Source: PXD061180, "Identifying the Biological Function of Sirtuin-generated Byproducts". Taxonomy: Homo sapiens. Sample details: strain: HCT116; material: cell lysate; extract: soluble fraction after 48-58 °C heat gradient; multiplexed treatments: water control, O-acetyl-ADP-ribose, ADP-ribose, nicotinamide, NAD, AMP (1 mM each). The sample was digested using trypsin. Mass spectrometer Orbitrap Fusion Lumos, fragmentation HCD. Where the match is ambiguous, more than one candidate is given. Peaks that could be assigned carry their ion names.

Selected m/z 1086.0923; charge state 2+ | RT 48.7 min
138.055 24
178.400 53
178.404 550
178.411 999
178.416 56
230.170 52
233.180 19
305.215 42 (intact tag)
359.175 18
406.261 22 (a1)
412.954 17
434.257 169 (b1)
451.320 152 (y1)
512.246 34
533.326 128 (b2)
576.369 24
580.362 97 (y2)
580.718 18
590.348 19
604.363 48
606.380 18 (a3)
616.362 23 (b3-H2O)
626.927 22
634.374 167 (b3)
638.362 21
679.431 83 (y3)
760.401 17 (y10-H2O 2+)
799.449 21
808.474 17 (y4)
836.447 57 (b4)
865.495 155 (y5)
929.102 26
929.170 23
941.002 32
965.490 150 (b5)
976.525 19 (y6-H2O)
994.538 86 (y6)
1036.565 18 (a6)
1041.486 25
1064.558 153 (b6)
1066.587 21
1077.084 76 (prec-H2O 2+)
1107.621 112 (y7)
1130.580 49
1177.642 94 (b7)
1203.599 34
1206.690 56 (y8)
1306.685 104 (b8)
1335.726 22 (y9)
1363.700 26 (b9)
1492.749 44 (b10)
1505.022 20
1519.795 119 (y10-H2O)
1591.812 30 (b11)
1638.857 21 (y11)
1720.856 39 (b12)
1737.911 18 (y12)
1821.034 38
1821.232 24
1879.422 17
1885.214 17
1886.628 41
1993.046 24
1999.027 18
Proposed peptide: (+304.21)-EVTW(+15.99)EVLEGEVEK(+304.21)
Match confidence: good, 90%
Not ruled out: nothing close
Modified residues: a TMTpro tag on the N-terminus, oxidation on W4 and a TMTpro tag on K13 | Theoretical neutral mass: 2170.1655 Da | Share of listed intensity explained: 49% | Bond coverage: 12 of 12 | Measured neutral mass: 2170.170 Da